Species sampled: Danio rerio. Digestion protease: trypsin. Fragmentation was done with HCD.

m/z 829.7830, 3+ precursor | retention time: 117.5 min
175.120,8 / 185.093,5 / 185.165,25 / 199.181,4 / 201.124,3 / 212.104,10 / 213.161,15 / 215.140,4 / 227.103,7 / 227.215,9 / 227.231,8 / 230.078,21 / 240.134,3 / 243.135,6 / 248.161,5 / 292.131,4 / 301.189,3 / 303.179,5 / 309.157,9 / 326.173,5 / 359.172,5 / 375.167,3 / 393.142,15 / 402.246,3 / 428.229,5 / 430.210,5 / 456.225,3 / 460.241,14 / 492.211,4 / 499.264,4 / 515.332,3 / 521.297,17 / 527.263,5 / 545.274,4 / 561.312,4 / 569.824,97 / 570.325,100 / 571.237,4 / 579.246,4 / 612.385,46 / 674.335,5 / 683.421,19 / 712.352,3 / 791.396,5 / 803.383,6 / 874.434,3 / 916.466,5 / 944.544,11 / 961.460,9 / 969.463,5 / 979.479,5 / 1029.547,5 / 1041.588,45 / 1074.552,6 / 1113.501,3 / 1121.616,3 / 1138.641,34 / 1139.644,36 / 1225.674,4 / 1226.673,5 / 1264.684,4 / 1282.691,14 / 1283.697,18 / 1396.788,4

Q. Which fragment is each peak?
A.
175.120,y1
185.093,internal SP
185.165,a2
201.124,internal LS
212.104,internal PN
213.161,b2
292.131,internal SGF
303.179,y2
309.157,internal PPN
359.172,internal PNF
402.246,y3
430.210,internal PNFA
456.225,internal PPNF
515.332,y4
521.297,y9 2+
527.263,internal PPNFA
561.312,y10-NH3 2+
569.824,y10 2+
570.325,y10 2+ iso1
612.385,y5
683.421,y6
791.396,b8
874.434,b9-H2O
961.460,b10-H2O
979.479,b10
1041.588,y9
1074.552,b11-H2O
1121.616,y10-NH3
1138.641,y10
1139.644,y10 iso1
1225.674,y11
1226.673,y11 iso1
1264.684,y12-H2O
1282.691,y12
1283.697,y12 iso1

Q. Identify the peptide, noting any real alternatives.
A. VLSGFTADTSLLGSPPNFAPLVQR (secure, 99%)
Likely co-fragmented peptide: DNYVPEVSALDQEIIEVDPDTK (3+), giving b2 230.078, y2 248.161, b3 393.142, y4 460.241, b4 492.211, y6 674.335, y7 803.383, y8 916.466, y9 1029.547